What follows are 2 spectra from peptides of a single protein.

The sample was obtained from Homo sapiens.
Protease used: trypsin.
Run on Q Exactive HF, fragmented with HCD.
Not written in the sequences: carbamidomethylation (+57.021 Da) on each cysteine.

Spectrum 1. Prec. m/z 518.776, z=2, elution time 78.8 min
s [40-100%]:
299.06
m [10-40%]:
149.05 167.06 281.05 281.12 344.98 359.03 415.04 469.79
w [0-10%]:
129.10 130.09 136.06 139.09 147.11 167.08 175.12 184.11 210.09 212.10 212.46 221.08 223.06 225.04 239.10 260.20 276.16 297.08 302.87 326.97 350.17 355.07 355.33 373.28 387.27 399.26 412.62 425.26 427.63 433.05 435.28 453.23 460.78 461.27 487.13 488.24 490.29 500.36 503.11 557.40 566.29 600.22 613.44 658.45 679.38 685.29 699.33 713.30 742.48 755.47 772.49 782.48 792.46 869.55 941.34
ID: S[Phospho]PNTAILIK
ID confidence: secure
Peak annotations: y1-18 (129.10), y1-17 (130.09), y1 (147.11), b2-98 (167.08), y2 (260.20), b3-98 (281.12), y3 (373.28), internal TAIL (399.26), y8^2 (435.28), precursor-98^2 (469.79), y5 (557.40), b6-98 (566.29), y6 (658.45), b7-98 (679.38), y7-17 (755.47), y7 (772.49), b8-98 (792.46), y8 (869.55)

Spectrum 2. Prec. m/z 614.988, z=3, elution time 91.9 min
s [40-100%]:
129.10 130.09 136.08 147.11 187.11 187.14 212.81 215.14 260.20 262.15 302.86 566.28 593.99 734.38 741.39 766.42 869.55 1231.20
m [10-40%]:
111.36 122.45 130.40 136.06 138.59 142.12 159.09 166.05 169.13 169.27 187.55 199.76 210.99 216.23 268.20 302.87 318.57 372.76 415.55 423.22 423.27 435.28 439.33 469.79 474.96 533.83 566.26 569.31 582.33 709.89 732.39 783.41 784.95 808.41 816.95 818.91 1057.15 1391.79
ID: LTM[Oxidation]GM[Oxidation]LKS[Phospho]PNTAILIK
ID confidence: secure
Peak annotations: y1-18 (129.10), y1-17 (130.09), y1 (147.11), y3^2 (187.14), b2 (215.14), y2 (260.20), y8^2 (435.28), y9-98^2 (469.79), y10-98^2 (533.83), precursor-98^3 (582.33), y13-18^2 (732.39), y13^2 (741.39), y8 (869.55)

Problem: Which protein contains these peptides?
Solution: SRC kinase signaling inhibitor 1 (SRCIN1, Q9C0H9).

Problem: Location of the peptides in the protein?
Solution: LTMGMLKSPNTAILIK (218-233), SPNTAILIK (225-233).

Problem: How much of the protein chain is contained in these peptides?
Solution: 16/1183 residues (1%).